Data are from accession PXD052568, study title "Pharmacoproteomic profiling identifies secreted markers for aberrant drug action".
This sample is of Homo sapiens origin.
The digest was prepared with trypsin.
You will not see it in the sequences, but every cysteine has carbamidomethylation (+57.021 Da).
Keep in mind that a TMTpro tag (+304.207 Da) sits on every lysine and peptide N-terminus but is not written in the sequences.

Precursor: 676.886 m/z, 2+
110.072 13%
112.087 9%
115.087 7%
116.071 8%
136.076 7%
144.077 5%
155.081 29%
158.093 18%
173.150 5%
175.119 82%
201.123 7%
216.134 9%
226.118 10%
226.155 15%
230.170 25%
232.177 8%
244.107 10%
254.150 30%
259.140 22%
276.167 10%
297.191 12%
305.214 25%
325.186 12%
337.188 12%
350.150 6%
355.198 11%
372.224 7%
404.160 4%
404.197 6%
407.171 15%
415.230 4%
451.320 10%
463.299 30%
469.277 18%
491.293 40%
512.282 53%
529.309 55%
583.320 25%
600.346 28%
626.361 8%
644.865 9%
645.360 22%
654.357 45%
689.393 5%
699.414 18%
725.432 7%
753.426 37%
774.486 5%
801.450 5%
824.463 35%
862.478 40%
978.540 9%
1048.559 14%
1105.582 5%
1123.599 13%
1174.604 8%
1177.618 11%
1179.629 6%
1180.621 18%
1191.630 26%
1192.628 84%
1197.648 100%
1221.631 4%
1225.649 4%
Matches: {"WYVAPGVTR": 0.99}
Mods: only the fixed ones; Molecular formula: C58[13C]7H98N14[15N]2O15; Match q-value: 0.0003; From protein: Bile acid-CoA:amino acid N-acyltransferase (BAAT, Q14032); Protein positions: 131-139; Taxon: Homo sapiens; Measured neutral mass: 1351.757 Da
Ion assignments: y1 +R (175.119); y2 +T (276.167); y5 +PGV (529.309); y6 +A (600.346); y7 +V (699.414); y8 +Y (862.478); b1 +W (491.293); b2 +Y (654.357); b3 +V (753.426); b4 +A (824.463); b6 +PG (978.540); y1-NH3 (158.093); y2-NH3 (259.140); y4-NH3 (415.230); y5-NH3 (512.282); y6-NH3 (583.320); a1 (463.299); a2 (626.361); a3 (725.432); int. PG (155.081); int. VT (201.123); int. APG (226.118); int. PGV (254.150); int. VAPG (325.186); int. PGVT (355.198); Imm-R-NH3 (112.087); Imm-Y (136.076); whole tag (305.214)